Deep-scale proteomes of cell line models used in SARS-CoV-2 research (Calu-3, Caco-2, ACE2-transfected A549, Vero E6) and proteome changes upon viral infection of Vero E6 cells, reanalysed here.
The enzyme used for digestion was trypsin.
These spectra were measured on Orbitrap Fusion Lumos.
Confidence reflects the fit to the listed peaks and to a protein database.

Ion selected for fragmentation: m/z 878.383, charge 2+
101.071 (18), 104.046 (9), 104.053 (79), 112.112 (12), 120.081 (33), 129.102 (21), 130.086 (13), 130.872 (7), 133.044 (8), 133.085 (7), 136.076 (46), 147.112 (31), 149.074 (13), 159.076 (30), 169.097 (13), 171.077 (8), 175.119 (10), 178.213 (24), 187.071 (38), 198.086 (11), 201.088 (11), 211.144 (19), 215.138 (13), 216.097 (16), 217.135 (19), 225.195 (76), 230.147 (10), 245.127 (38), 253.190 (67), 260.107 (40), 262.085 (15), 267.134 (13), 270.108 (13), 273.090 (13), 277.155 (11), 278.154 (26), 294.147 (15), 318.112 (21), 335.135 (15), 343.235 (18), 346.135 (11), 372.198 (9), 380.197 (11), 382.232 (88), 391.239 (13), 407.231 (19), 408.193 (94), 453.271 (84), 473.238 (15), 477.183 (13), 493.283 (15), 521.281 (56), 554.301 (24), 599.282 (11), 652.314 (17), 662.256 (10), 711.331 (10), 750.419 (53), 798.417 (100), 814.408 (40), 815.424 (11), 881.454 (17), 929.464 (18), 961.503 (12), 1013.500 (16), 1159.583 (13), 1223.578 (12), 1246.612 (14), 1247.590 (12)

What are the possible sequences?
* DAMQSFM[Oxidation]MPFYLMK (strong, 95%)

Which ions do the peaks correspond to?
{"101.071": "immonium Q", "104.053": "immonium M", "120.081": "immonium F", "129.102": "y1-H2O", "130.086": "y1-NH3", "136.076": "immonium Y", "147.112": "y1", "159.076": "a2", "187.071": "b2", "278.154": "y2", "318.112": "b3", "391.239": "y3", "408.193": "internal PFY", "554.301": "y4", "652.314": "internal PFYLM", "662.256": "b6-H2O", "798.417": "y6", "929.464": "y7"}

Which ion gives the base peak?
m/z 798.417, ion y6, the last 6 residues (PFYLMK), charge 1+.